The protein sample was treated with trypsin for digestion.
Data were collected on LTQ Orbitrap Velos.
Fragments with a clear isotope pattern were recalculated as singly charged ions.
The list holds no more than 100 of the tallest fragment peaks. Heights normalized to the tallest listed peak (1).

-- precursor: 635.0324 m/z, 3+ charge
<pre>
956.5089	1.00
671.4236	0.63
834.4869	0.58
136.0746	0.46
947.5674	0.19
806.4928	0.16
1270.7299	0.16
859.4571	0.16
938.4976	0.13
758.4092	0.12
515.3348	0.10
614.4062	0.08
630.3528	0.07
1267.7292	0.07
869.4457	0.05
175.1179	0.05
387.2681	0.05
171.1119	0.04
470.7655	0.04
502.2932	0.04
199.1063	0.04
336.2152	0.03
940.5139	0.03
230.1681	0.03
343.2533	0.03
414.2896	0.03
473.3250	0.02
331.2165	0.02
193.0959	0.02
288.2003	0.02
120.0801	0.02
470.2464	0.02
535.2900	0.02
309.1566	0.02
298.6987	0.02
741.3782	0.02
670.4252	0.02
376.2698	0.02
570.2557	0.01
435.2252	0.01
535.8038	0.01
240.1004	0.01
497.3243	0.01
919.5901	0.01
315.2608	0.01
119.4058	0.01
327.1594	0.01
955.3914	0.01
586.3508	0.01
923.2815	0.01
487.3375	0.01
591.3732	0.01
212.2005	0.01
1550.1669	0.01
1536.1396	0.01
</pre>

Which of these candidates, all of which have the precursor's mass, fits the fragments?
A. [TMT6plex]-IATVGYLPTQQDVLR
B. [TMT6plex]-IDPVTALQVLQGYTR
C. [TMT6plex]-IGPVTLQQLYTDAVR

A fits best. Matched ions (b and y): 15 for A, 2 for B and 3 for C.

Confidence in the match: secure, 99%
Fragment assignments:
175.12  y1
288.20  y2
387.27  y3
502.29  y4
630.35  y5
758.41  y6
859.46  y7
956.51  y8
343.25  b1
414.29  b2
515.33  b3
614.41  b4
671.42  b5
834.49  b6
947.57  b7
741.38  y6-NH3
938.50  y8-H2O
470.25  y8-NH3 2+
497.32  b3-H2O
315.26  a1
487.34  a3
806.49  a6
171.11  internal-PT-CO
199.11  internal-PT
136.07  immonium Y
230.17  tag ion